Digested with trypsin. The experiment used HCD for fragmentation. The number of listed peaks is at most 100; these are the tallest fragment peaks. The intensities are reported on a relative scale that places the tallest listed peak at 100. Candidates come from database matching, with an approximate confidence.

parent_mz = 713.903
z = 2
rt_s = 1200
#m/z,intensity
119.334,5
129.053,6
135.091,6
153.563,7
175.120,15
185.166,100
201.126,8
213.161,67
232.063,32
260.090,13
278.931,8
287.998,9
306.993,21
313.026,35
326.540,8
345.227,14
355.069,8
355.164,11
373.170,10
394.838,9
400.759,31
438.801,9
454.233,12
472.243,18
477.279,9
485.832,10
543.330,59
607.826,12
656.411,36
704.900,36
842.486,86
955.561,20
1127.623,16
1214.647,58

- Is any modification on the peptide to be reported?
  Yes. Modification entry: deamidation on Q8.

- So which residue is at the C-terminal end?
  The residue is arginine (R).

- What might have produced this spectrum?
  {"VLSGDLGQ[Deamidated]LPTGIR": 0.99}

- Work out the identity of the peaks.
  175.120 (y1) | 185.166 (a2) | 201.126 (int LS) | 213.161 (b2) | 260.090 (int SGD) | 345.227 (y3) | 454.233 (b5-H2O) | 472.243 (b5) | 543.330 (y5) | 607.826 (y12^2+) | 656.411 (y6) | 704.900 (precursor-H2O^2+) | 842.486 (y8) | 955.561 (y9) | 1127.623 (y11) | 1214.647 (y12)